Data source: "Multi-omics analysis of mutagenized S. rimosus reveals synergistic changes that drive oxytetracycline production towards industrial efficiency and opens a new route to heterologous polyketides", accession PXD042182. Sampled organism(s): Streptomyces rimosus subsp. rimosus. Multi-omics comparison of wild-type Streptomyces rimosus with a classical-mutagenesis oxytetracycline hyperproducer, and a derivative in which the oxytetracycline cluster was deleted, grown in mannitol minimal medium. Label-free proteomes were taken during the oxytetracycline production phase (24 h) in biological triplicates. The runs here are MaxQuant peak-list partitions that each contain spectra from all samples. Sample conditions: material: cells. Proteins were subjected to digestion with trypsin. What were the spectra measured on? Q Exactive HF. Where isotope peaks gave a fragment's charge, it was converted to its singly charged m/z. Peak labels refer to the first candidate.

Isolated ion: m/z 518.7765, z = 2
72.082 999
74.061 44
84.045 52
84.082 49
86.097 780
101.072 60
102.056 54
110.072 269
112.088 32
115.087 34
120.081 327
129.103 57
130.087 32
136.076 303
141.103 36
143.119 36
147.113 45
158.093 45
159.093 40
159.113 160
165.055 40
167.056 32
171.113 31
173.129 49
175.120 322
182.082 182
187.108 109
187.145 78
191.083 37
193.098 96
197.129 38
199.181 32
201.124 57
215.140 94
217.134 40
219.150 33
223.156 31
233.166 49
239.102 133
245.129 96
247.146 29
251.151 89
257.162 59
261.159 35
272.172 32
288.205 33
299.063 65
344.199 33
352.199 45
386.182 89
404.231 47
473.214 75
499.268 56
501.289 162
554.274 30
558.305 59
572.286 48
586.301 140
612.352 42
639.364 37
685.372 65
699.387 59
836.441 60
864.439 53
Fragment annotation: 182.082: y1, 239.102: y2, 352.199: y6(2+), 187.108: b2, 572.286: b5, 685.372: b6, 554.274: b5-H2O, 159.113: a2, 143.119: int IG-CO, 171.113: int IG, 223.156: int HL-CO, 251.151: int HL, 386.182: int FTH, 473.214: int SFTH, 499.268: int FTHL, 72.082: imm(V), 74.061: imm(T), 86.097: imm(L/I), 110.072: imm(H), 120.081: imm(F), 136.076: imm(Y)
Candidate: VSFTHLIGY (leaning, 75%)
Precursor neutral mass: 1035.538 Da